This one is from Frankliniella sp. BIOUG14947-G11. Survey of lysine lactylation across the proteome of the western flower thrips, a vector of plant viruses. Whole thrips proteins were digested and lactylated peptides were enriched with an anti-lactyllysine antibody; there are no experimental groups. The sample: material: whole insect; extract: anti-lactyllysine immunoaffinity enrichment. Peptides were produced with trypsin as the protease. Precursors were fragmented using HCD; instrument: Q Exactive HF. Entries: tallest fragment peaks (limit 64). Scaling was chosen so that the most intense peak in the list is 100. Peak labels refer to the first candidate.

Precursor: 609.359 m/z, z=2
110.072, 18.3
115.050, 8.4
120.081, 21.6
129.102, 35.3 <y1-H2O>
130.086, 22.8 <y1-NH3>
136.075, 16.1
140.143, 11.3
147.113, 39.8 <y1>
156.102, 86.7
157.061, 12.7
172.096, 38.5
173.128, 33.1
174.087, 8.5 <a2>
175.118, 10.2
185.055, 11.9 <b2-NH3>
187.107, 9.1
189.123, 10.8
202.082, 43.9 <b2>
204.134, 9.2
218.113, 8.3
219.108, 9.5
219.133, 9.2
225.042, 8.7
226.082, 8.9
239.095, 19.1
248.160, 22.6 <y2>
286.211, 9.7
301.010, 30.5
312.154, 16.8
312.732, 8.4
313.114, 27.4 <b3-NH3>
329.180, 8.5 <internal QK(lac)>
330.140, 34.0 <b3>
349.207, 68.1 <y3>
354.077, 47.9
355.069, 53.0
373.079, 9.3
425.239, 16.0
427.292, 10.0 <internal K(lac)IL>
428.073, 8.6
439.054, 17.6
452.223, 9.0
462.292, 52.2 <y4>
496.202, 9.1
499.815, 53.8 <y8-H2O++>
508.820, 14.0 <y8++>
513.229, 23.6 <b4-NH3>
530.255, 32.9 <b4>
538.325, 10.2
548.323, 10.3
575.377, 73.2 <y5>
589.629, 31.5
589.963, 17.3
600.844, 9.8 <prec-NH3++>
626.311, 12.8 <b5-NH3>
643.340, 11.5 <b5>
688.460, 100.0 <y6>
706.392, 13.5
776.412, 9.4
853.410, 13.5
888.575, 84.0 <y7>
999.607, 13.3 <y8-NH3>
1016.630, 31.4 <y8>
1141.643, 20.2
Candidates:
#1 SNQK(lac)ILLTTK, highly likely, 90%
Formula: C53H96N14O18; Calculated mass: 1216.7027 Da; Matched intensity: 54%; Backbone bonds with an ion: 8 of 9; Protein: Oligomycin sensitivity conferral protein (LOC113204603, A0A6J1S3K7); Position in protein: 163-172; Measured neutral mass: 1216.703 Da; Stretches of unproven order: S1-N2